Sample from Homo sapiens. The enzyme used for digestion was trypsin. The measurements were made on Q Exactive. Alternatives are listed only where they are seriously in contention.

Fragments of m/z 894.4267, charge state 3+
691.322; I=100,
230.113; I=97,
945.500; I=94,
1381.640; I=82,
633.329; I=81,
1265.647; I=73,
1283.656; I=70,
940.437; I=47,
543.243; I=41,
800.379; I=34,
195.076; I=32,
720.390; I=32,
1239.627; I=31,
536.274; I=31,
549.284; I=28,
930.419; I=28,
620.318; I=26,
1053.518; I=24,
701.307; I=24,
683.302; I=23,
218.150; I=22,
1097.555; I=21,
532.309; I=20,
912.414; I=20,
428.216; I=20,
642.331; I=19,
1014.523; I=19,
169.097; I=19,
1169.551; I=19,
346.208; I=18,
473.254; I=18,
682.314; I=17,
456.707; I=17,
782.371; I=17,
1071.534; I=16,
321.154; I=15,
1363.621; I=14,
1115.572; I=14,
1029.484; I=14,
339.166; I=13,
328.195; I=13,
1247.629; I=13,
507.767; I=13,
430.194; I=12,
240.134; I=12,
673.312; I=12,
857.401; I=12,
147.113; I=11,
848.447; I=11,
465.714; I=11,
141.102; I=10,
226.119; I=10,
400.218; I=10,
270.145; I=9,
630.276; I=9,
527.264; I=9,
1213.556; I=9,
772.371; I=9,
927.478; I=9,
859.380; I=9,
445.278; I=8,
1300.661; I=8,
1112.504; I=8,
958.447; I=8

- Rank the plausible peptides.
  1. TQPSSGVDSAVGTLPATS[Phospho]PQSTSVQAK, probability 99%

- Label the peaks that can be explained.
  141.102 internal-PA-CO | 147.113 y1+ | 169.097 internal-PA | 218.150 y2+ | 226.119 internal-QP | 230.113 b2+ | 270.145 internal-PAT | 346.208 y3+ | 428.216 internal-PSSGV | 445.278 y4+ | 473.254 y9++ | 507.767 y10-H3PO4++ | 532.309 y5+ | 543.243 internal-PSSGVD | 642.331 y13-H3PO4++ | 682.314 y13-H2O++ | 691.322 y13++ | 720.390 y7+ | 848.447 y8+ | 859.380 b9+ | 912.414 b10-H2O+ | 930.419 b10+ | 945.500 y9+ | 1014.523 y10-H3PO4+ | 1029.484 b11+ | 1053.518 y21-H2O++ | 1112.504 y10+ | 1115.572 y11-H3PO4+ | 1169.551 b13-H2O+ | 1213.556 y11+ | 1283.656 y13-H3PO4+ | 1363.621 y13-H2O+ | 1381.640 y13+

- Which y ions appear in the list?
  y1, y2, y3, y4, y5, y7, y8, y9, y10, y11 and y13.

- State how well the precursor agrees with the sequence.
  Theory gives m/z 894.4270; the error is then -0.4 ppm.